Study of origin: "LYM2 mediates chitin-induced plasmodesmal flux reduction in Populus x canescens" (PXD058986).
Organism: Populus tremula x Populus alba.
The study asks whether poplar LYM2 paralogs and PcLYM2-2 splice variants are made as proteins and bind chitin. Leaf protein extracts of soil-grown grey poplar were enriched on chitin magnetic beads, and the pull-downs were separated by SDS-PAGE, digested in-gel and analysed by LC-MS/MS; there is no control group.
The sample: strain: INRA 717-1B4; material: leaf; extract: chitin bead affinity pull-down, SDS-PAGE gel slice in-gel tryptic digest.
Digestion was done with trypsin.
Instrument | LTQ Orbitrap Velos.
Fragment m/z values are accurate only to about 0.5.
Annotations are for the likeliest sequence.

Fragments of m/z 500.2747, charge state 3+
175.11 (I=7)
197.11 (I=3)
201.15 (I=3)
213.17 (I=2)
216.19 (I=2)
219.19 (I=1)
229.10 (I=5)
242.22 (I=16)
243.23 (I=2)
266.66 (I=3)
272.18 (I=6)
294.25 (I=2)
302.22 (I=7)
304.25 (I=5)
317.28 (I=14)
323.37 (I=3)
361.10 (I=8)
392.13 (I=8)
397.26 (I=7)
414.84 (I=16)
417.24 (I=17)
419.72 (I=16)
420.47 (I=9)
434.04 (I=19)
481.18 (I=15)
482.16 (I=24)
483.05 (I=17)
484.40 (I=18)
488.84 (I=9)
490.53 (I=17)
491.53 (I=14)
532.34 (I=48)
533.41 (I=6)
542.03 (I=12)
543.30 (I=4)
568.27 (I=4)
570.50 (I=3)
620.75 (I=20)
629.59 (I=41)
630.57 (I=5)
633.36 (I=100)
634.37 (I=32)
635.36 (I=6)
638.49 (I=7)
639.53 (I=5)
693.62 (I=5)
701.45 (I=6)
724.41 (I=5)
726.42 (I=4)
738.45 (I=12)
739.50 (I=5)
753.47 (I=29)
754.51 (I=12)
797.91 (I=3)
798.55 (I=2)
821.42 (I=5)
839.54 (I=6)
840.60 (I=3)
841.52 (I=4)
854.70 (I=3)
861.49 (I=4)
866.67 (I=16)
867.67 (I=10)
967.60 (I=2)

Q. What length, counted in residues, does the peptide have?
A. 13 residues.

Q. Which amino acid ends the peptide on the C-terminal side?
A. Arginine [R].

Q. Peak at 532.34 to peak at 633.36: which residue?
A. A gap of 101.02 fits threonine (T), residue mass 101.05.

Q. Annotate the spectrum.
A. 175.11 is y1 +R; 304.25 is y2 +E; 417.24 is y3 +L; 532.34 is y4 +D; 266.66 is y4++; 633.36 is y5 +T; 317.28 is y5++; 861.49 is y7 +DI; 488.84 is y8++ +D; 629.59 is y11++ +PAI; 693.62 is y12++ +K; 242.22 is b2 +LK; 638.49 is b6; 753.47 is b7 +D; 866.67 is b8 +I; 434.04 is b8++; 967.60 is b9 +T; 484.40 is b9++; 542.03 is b10++ +D; 533.41 is y4 iso1; 634.37 is y5 iso1; 754.51 is b7 iso1; 867.67 is b8 iso1

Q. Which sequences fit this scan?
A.
1. LKPAIDDITDLER: 99%

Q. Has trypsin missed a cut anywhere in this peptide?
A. No missed sites.